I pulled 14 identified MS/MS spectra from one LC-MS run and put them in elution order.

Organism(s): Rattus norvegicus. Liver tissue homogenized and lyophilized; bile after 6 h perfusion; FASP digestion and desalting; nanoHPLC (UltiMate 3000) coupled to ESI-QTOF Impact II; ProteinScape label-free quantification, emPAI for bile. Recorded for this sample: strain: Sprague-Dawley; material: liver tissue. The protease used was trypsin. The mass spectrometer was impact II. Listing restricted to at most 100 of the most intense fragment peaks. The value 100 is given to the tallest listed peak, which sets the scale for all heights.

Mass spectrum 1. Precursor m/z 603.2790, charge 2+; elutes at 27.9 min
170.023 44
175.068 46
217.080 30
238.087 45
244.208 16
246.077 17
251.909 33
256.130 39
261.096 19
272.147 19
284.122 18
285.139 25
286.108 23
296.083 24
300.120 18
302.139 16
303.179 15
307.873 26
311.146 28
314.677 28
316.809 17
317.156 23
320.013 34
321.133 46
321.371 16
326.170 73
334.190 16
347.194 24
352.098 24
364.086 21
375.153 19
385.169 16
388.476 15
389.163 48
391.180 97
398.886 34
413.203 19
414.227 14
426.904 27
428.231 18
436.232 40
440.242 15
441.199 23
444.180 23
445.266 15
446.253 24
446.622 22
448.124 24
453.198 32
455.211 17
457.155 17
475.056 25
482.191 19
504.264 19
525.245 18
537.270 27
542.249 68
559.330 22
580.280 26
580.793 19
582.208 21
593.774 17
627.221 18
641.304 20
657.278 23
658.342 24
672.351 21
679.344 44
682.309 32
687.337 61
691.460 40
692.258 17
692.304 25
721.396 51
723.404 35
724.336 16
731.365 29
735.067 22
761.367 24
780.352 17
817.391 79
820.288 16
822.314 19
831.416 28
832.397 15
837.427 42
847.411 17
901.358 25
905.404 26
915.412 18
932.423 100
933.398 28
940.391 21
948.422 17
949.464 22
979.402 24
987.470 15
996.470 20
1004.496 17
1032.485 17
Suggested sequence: SSVDESPLDEK - 99%
Precursor mass error: -2.1 ppm | Bond coverage: 5 of 10 | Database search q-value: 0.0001
Labelled peaks: 391.180 [y3] | 504.264 [y4] | 817.391 [y7] | 932.423 [y8] | 175.068 [b2] | 389.163 [b4] | 256.130 [b3-H2O]

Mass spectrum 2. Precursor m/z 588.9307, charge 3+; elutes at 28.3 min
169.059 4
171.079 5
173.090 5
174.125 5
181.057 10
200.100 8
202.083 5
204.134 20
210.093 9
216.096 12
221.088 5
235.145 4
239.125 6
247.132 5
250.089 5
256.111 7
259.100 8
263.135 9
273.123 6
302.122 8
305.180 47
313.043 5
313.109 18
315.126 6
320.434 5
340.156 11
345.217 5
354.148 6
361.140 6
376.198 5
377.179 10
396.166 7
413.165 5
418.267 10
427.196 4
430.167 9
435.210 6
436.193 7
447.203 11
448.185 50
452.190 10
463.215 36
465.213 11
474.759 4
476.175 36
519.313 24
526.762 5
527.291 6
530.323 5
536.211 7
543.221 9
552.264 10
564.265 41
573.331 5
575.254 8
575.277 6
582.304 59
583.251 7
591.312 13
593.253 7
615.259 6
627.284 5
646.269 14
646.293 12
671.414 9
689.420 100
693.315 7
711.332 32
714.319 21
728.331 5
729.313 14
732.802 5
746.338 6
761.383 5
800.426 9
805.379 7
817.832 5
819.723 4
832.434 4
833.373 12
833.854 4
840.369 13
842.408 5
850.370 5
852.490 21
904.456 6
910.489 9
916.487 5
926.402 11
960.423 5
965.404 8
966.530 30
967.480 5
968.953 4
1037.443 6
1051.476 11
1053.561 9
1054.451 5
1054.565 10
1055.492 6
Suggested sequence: VGQEHYPNEFTSGDGK - 90%
Precursor mass error: -2.7 ppm | Bond coverage: 7 of 15 | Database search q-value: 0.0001 | Protein's organism: Rattus norvegicus
Labelled peaks: 204.134 [y2] | 463.215 [y5] | 564.265 [y6] | 711.332 [y7] | 840.369 [y8] | 1051.476 [y10] | 833.373 [y15^2] | 714.319 [b6] | 1054.451 [b9] | 693.315 [y7-H2O] | 1037.443 [b9-NH3] | 583.251 [precursor-NH3^3]

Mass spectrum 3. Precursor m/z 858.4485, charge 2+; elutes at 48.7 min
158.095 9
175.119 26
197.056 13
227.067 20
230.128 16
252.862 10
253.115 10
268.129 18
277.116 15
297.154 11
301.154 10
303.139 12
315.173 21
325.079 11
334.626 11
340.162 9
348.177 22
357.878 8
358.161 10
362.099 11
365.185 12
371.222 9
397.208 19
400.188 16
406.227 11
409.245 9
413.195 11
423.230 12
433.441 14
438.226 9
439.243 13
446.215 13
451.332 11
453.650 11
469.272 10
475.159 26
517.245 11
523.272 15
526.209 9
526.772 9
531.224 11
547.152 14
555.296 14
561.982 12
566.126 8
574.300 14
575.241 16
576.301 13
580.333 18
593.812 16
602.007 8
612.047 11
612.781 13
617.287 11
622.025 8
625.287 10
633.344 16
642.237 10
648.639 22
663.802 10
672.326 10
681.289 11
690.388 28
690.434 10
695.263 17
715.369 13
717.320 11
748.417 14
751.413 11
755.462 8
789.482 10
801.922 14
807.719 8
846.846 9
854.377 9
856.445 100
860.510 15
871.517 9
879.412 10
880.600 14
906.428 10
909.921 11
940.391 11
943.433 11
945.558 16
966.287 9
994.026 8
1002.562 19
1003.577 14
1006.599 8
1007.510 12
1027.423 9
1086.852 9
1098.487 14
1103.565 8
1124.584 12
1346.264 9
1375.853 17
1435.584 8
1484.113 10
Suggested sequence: LEDINESPKPLGFTR - 90%
Precursor mass error: -3.8 ppm | Bond coverage: 6 of 14 | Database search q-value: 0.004 | Protein's organism: Rattus norvegicus
Labelled peaks: 175.119 [y1] | 423.230 [y3] | 690.388 [y6] | 1002.562 [y9] | 801.922 [y14^2] | 358.161 [b3] | 158.095 [y1-NH3]

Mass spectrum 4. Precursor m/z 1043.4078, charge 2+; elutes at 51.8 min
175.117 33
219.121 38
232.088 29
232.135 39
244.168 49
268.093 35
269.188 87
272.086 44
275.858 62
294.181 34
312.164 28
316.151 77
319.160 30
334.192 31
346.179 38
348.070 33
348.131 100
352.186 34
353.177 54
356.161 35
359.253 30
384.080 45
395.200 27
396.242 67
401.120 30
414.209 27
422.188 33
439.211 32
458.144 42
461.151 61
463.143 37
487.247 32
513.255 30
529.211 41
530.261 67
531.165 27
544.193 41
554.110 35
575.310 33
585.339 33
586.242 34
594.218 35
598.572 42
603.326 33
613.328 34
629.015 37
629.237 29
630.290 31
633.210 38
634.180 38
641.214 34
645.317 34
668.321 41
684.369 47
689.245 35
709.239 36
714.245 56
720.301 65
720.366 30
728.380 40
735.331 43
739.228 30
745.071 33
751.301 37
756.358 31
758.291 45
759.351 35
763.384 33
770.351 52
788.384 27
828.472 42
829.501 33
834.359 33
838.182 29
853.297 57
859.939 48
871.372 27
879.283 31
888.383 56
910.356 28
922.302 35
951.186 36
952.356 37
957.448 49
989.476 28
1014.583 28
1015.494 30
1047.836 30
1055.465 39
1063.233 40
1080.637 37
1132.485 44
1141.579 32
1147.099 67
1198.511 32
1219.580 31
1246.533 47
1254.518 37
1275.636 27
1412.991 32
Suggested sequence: ESSEEDYDSGVEEDGWPR - 90%
Precursor mass error: -3.5 ppm | Bond coverage: 5 of 17 | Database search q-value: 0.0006 | Protein's organism: Rattus norvegicus
Labelled peaks: 175.117 [y1] | 630.290 [y5] | 759.351 [y6] | 888.383 [y7] | 1246.533 [y11] | 871.372 [y7-NH3] | 544.193 [b5-H2O]

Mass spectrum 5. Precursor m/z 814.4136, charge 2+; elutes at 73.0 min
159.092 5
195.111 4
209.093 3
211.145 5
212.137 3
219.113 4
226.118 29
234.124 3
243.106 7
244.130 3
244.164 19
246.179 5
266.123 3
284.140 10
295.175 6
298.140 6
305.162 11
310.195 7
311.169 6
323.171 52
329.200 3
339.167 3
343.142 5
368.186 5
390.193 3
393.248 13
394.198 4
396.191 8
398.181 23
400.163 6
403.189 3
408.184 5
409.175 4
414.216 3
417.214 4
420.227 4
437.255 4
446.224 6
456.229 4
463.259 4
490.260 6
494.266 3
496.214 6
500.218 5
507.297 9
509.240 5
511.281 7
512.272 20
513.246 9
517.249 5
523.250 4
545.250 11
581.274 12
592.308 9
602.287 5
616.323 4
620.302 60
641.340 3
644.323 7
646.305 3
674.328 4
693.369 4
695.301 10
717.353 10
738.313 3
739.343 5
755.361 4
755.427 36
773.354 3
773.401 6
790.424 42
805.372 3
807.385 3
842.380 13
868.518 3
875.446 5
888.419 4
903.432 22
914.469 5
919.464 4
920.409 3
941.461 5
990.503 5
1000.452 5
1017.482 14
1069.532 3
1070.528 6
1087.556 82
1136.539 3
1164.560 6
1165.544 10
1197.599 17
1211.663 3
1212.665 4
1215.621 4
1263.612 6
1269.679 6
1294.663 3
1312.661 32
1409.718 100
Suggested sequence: FAPPQPAEPWNFVK - 99%
Precursor mass error: -4.2 ppm | Bond coverage: 11 of 13 | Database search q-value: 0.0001 | Protein's organism: Rattus norvegicus
Labelled peaks: 246.179 [y2] | 393.248 [y3] | 507.297 [y4] | 693.369 [y5] | 790.424 [y6] | 919.464 [y7] | 990.503 [y8] | 1087.556 [y9] | 1215.621 [y10] | 1312.661 [y11] | 1409.718 [y12] | 219.113 [b2] | 490.260 [y4-NH3] | 773.401 [y6-NH3] | 1069.532 [y9-H2O] | 1070.528 [y9-NH3] | 1197.599 [y10-H2O] | 1294.663 [y11-H2O] | 298.140 [internal-PAE] | 323.171 [internal-PPQ] | 398.181 [internal-PWN] | 523.250 [internal-PQPAE] | 545.250 [internal-PWNF] | 581.274 [internal-PAEPW] | 620.302 [internal-PPQPAE] | 159.092 [immonium W]

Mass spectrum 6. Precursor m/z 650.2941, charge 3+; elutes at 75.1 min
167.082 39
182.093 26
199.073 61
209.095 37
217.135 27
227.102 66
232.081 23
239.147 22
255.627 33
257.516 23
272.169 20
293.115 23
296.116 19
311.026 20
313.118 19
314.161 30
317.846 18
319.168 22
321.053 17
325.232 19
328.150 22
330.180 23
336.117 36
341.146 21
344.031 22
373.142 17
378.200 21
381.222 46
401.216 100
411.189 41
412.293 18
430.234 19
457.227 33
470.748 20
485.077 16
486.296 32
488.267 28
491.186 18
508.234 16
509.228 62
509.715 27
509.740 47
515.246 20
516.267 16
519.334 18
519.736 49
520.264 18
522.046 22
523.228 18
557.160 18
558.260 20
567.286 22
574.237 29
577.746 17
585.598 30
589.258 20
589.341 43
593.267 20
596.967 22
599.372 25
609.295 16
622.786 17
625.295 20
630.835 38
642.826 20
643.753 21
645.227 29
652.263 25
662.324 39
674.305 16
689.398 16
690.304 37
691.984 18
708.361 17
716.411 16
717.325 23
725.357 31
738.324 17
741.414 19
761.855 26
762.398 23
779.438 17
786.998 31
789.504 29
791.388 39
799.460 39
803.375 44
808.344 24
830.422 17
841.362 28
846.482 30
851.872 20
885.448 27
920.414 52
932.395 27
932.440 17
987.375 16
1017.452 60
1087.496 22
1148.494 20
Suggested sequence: NPEYWLEPEEFNPER - 90%
Precursor mass error: -1.8 ppm | Bond coverage: 6 of 14 | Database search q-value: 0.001 | Protein's organism: Rattus norvegicus
Labelled peaks: 401.216 [y3] | 662.324 [y5] | 920.414 [y7] | 1017.452 [y8] | 509.228 [y8^2] | 341.146 [b3] | 803.375 [b6]

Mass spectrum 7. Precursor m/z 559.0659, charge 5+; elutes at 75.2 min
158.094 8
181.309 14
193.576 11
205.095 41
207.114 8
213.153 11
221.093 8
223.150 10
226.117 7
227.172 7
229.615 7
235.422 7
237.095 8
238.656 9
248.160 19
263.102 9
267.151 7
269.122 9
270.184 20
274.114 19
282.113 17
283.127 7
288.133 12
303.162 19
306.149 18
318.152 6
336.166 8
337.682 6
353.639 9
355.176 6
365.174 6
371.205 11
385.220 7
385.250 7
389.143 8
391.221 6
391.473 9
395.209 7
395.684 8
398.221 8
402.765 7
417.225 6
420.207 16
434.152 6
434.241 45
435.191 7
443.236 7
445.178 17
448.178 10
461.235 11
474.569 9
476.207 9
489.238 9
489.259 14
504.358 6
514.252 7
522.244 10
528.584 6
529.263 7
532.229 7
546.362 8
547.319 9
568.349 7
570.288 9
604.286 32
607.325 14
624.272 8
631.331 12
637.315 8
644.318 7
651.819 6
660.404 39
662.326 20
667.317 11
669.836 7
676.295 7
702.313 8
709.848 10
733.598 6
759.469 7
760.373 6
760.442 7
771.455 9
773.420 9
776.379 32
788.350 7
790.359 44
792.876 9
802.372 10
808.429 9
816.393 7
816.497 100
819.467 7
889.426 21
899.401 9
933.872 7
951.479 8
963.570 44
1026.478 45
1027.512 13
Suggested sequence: DGFNPAHVEAGLYGSHIHVWDWQR - 90%
Precursor mass error: -4.3 ppm | Bond coverage: 7 of 23 | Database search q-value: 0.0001 | Protein's organism: Rattus norvegicus
Labelled peaks: 489.259 [y3] | 604.286 [y4] | 790.359 [y5] | 395.684 [y5^2] | 889.426 [y6] | 1026.478 [y7] | 570.288 [y8^2] | 528.584 [y12^3] | 158.094 [y1-NH3]

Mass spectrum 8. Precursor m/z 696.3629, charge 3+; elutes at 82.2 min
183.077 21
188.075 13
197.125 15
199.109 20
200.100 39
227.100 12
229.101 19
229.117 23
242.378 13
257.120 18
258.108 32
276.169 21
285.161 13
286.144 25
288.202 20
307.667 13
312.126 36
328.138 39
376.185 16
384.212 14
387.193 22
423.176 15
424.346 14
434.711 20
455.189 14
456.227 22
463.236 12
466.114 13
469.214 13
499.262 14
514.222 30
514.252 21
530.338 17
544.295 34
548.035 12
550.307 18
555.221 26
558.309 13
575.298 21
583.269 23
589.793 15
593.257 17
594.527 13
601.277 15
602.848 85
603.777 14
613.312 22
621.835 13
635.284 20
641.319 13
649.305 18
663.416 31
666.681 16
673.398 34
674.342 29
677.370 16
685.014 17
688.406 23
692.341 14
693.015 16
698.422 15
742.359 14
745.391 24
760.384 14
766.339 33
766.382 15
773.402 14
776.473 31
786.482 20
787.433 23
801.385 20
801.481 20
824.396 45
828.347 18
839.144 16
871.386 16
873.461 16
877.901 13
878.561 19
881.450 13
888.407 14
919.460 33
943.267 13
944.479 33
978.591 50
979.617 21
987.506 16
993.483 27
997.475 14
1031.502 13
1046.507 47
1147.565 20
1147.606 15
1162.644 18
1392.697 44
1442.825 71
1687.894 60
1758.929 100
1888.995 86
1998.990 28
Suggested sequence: AQEANMSLLDEVLKQEIR - 90%
Precursor mass error: -2.9 ppm | Bond coverage: 8 of 17 | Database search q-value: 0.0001 | Protein's organism: Rattus norvegicus
Labelled peaks: 288.202 [y2] | 673.398 [y5] | 786.482 [y6] | 1442.825 [y12] | 787.433 [y13^2] | 1687.894 [y14] | 1758.929 [y15] | 944.479 [y16^2] | 200.100 [b2] | 514.222 [b5] | 1998.990 [y17-NH3] | 183.077 [b2-NH3] | 828.347 [b8-NH3]

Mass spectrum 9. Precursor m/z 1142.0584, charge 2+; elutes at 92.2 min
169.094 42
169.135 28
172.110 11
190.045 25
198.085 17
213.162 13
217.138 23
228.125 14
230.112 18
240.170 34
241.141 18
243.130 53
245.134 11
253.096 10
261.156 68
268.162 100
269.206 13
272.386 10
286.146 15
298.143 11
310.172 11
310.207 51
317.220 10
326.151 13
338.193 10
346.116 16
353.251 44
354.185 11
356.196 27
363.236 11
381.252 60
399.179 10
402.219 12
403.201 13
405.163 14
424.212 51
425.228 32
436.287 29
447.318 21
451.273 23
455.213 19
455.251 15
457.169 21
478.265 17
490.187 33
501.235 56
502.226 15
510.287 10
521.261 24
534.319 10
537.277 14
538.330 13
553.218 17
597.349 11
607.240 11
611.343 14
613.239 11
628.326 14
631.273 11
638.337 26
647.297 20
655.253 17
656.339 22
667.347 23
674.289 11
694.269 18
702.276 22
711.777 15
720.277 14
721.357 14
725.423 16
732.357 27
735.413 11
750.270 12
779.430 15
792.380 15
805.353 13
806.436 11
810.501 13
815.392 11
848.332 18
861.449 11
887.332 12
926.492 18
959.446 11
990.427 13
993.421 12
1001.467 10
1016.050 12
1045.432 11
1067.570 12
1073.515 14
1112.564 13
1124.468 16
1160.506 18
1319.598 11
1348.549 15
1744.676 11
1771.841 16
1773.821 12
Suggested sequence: APVIMGSTEDVQEFLEIYNK - 90%
Precursor mass error: -5.2 ppm | Bond coverage: 9 of 19 | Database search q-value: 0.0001 | Protein's organism: Rattus norvegicus
Labelled peaks: 261.156 [y2] | 424.212 [y3] | 779.430 [y6] | 926.492 [y7] | 1771.841 [y15] | 268.162 [b3] | 381.252 [b4] | 656.339 [b7] | 1001.467 [b10] | 363.236 [b4-H2O] | 638.337 [b7-H2O] | 240.170 [a3]

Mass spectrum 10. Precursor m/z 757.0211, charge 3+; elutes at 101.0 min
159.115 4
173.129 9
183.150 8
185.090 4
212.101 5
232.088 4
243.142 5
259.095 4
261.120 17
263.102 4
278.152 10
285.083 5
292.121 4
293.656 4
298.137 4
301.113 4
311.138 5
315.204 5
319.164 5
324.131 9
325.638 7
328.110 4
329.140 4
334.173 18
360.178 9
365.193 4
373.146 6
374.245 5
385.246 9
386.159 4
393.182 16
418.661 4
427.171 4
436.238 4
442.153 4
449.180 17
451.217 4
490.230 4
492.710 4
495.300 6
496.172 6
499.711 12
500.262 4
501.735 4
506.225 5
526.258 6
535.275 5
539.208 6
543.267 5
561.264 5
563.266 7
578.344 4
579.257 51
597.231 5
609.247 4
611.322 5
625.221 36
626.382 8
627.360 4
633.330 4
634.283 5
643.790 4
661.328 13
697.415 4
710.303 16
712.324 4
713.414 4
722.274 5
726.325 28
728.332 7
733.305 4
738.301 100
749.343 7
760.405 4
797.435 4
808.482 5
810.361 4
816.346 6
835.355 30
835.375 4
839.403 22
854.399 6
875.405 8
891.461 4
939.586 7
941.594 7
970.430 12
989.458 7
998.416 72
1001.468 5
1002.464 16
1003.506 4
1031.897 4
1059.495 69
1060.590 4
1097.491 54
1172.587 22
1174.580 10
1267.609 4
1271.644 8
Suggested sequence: ADHGDELPYVIGYLFWDMK - 99%
Precursor mass error: -6.5 ppm | Bond coverage: 14 of 18 | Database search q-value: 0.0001
Labelled peaks: 278.152 [y2] | 393.182 [y3] | 579.257 [y4] | 726.325 [y5] | 839.403 [y6] | 1002.464 [y7] | 501.735 [y7^2] | 1059.495 [y8] | 1172.587 [y9] | 1271.644 [y10] | 324.131 [b3] | 496.172 [b5] | 625.221 [b6] | 738.301 [b7] | 835.355 [b8] | 998.416 [b9] | 499.711 [b9^2] | 1097.491 [b10] | 1267.609 [b12] | 710.303 [a7] | 261.120 [internal-PY] | 334.173 [internal-IGY] | 449.180 [internal-FWD]

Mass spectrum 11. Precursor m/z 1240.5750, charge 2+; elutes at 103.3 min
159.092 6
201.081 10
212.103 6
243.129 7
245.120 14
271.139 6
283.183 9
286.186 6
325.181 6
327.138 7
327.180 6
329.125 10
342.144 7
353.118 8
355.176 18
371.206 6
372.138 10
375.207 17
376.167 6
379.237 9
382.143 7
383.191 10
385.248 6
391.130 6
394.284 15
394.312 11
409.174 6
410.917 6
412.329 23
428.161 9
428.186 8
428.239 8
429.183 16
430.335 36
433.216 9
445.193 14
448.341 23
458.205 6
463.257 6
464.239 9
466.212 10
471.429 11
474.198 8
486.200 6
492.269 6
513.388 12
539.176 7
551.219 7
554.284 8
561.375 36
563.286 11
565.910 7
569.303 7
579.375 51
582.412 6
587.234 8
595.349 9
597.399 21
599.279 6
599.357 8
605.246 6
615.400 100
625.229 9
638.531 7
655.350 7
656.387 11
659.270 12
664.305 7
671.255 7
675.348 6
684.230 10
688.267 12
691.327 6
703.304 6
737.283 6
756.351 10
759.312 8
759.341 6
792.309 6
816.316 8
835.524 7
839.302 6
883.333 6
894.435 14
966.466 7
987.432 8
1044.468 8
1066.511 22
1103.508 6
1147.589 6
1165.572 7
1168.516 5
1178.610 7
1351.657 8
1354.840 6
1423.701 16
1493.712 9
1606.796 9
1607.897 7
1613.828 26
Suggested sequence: DSWGNQWLAAWVTALNYEAER - 90%
Precursor mass error: -8.2 ppm | Bond coverage: 7 of 20 | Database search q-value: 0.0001
Labelled peaks: 894.435 [y7] | 1066.511 [y9] | 1165.572 [y10] | 1351.657 [y11] | 1493.712 [y13] | 1606.796 [y14] | 688.267 [b6] | 987.432 [b8] | 1147.589 [y10-H2O] | 428.161 [b4-H2O] | 671.255 [b6-NH3] | 159.092 [immonium W]

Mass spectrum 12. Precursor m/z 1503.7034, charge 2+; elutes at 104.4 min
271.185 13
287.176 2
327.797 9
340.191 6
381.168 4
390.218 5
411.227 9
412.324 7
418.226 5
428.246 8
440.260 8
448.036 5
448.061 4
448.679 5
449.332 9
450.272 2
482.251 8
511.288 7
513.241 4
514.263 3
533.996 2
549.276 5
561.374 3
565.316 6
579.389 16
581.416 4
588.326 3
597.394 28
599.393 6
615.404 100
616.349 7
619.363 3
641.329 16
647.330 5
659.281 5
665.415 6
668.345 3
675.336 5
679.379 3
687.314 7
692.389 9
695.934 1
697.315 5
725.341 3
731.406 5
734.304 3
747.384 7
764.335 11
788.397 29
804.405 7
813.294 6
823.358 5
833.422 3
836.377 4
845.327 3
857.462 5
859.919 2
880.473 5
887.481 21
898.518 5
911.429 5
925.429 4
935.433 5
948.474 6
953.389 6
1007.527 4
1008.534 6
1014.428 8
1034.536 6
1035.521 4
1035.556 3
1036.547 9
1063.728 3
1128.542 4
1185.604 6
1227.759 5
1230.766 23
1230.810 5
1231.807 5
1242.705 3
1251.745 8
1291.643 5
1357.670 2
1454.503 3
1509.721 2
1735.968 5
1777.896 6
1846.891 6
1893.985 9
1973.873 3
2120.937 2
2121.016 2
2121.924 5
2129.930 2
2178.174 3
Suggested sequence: VPIEAMFVFPMDEDSAVYSFEALVDGK - 90%
Precursor mass error: -5.2 ppm | Bond coverage: 6 of 26 | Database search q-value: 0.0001
Labelled peaks: 418.226 [y4] | 1128.542 [y10] | 641.329 [b6] | 788.397 [b7] | 887.481 [b8] | 1034.536 [b9] | 948.474 [y9-NH3]

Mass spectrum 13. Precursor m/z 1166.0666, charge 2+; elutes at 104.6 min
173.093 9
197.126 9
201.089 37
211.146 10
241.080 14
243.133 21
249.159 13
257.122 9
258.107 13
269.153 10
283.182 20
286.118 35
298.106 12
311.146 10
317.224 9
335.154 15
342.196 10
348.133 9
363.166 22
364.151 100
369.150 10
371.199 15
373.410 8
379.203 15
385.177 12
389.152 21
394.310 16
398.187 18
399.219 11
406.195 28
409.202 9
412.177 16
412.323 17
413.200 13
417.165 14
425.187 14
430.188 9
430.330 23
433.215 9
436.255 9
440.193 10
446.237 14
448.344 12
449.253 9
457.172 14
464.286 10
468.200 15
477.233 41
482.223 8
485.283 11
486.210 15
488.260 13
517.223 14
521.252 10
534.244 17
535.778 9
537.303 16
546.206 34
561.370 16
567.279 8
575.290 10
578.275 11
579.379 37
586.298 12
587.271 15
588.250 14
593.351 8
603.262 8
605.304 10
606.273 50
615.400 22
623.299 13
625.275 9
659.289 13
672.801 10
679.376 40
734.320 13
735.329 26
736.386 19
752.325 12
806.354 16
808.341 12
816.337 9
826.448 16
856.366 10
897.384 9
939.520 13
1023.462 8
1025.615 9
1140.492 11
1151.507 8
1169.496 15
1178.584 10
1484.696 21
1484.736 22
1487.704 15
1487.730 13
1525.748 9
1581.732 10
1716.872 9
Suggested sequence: AEYLEQLPGMMELFSQFLGK - 99%
Precursor mass error: -6.0 ppm | Bond coverage: 10 of 19 | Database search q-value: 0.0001
Labelled peaks: 317.224 [y3] | 464.286 [y4] | 679.376 [y6] | 826.448 [y7] | 939.520 [y8] | 1484.736 [y13] | 201.089 [b2] | 364.151 [b3] | 477.233 [b4] | 606.273 [b5] | 1487.704 [b13-H2O] | 173.093 [a2] | 363.166 [internal-FSQ] | 406.195 [internal-EYL] | 417.165 [internal-PGMM] | 446.237 [internal-QFLG] | 546.206 [internal-PGMME] | 659.289 [internal-PGMMEL]

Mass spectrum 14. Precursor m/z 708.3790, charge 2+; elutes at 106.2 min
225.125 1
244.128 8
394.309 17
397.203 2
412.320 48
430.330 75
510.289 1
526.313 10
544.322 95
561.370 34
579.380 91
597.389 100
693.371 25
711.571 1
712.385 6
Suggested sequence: DLPALLTMFGLPQ - 90%
Precursor mass error: -6.8 ppm | Bond coverage: 3 of 12 | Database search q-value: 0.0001 | Protein's organism: Rattus norvegicus
Labelled peaks: 244.128 [y2] | 397.203 [b4] | 510.289 [b5]